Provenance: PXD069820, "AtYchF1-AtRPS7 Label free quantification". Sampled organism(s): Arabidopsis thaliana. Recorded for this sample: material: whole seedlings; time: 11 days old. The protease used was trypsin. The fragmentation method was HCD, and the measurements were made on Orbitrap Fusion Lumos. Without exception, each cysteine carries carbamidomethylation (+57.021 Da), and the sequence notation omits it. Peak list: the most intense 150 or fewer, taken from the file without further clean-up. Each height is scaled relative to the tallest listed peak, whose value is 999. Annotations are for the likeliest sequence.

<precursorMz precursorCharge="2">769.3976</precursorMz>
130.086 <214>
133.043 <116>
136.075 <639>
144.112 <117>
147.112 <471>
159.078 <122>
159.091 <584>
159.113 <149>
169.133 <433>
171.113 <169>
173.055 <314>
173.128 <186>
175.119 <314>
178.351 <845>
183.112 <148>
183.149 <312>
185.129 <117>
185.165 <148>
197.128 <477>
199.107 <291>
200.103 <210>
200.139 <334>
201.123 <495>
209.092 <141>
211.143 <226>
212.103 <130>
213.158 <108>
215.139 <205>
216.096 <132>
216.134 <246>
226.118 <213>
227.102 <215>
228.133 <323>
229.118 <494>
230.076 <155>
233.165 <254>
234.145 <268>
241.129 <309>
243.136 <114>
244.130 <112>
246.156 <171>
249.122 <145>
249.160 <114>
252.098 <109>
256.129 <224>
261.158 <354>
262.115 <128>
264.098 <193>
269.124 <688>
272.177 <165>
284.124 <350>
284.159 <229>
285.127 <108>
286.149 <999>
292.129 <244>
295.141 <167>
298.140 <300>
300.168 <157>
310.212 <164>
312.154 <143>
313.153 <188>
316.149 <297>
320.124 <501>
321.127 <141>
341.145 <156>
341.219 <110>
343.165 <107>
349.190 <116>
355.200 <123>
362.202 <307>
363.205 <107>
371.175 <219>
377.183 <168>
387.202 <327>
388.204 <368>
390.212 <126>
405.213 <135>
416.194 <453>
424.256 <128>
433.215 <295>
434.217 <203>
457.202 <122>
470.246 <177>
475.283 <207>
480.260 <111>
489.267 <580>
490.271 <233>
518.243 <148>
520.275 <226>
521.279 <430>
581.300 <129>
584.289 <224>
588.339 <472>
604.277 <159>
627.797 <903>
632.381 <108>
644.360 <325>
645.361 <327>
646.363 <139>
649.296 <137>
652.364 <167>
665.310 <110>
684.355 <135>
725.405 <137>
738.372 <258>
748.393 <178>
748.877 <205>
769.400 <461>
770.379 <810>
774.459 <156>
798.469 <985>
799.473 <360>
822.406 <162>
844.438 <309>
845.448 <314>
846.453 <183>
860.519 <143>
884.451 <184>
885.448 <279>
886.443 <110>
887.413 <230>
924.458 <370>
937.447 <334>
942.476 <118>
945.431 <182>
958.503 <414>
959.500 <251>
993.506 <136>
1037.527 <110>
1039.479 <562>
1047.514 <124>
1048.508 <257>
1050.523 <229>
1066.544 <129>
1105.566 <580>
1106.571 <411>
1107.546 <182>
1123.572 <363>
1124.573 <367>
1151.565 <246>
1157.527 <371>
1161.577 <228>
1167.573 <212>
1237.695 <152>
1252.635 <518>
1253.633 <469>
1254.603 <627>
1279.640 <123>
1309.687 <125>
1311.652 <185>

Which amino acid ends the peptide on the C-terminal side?
K = lysine.

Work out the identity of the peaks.
147.112 [y1 +K]; 261.158 [y2 +N]; 362.202 [y3 +T]; 475.283 [y4 +L]; 1066.544 [y8]; 1123.572 [y9 +G]; 229.118 [b2 +ID]; 316.149 [b3 +S]; 130.086 [y1-NH3]; 244.130 [y2-NH3]; 1105.566 [y9-H2O]; 298.140 [b3-H2O]; 201.123 [a2]; 769.400 [p 2+]; 136.075 [immonium Y]; 159.091 [immonium W]; 363.205 [y3 iso1]; 1106.571 [y9-H2O iso1]; 1124.573 [y9 iso1]

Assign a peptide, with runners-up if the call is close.
IDSVGEYWLLTNK 99%

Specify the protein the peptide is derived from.
Protein ECERIFERUM 2 (CER2, Q39048), residues 217 to 229; number of other genes with the same peptide: 1.

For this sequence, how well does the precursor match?
Computed m/z 769.3985, giving -1.1 ppm error.